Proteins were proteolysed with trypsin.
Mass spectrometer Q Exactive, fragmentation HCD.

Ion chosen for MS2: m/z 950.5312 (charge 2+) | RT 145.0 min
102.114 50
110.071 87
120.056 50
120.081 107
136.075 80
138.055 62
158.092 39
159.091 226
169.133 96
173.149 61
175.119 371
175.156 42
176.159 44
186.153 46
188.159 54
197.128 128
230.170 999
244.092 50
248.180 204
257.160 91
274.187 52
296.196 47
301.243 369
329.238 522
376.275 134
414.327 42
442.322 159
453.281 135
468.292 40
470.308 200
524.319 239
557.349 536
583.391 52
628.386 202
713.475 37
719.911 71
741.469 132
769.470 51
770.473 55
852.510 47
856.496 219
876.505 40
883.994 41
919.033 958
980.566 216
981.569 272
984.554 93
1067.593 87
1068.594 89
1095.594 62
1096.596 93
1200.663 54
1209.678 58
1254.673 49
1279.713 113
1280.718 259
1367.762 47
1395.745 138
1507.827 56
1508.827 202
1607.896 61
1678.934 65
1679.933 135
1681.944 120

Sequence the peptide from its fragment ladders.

The precursor ion (m/z 950.5312, charge 2+) has a neutral mass of 1899.048 Da.

The y-ion series, read from the C-terminus, with a start of 19.018 (water plus a proton):
y1 175.119: +156.101 = R
y2 274.187: +99.068 = V
y4 470.308: +196.121 = possibly P + V (order not shown)
y5 583.391: +113.083 = L/I
y6 769.470: +186.079 = W
MH+ - last y ion: 1130.59 = residues left unassigned

Reading the b ions from the N-terminus, with a proton (1.007) as the start:
b1 329.238: +328.231 = V with the terminal +229.16
b2 442.322: +113.084 = L/I
b3 557.349: +115.027 = D
b4 628.386: +71.037 = A
b5 741.469: +113.083 = L/I
b6 856.496: +115.027 = D
b7 984.554: +128.058 = Q

Given the precursor mass, the b ion at 984.554 and the y ion at 769.470 break bonds that are 147.04 apart: M(+15.99)

What the steps support is (+229.16)-VLDALDQM(+15.99)WL<196.121>VR; they leave the rest open. Each L may be isoleucine.

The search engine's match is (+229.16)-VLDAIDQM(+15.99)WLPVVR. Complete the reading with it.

196.121 Da is PV, whose residues add up to 196.121.
Total: 1899.049 Da calculated, 1899.048 Da from the precursor.

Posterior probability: 98%
Matched peaks:
  158.092 y1-NH3
  159.091 immonium W
  175.119 y1
  230.170 whole tag
  257.160 y2-NH3
  274.187 y2
  296.196 internal-PVV
  301.243 a1
  329.238 b1
  414.327 a2
  442.322 b2
  453.281 y4-NH3
  470.308 y4
  557.349 b3
  583.391 y5
  628.386 b4
  713.475 a5
  741.469 b5
  769.470 y6
  852.510 y7-CH4SO
  856.496 b6
  980.566 y8-CH4SO
  984.554 b7
  1067.593 b8-CH4SO
  1068.594 b8-CH4SO 13C
  1095.594 y9-CH4SO
  1254.673 y10-H2O
  1279.713 y11-CH4SO
  1507.827 y13-CH4SO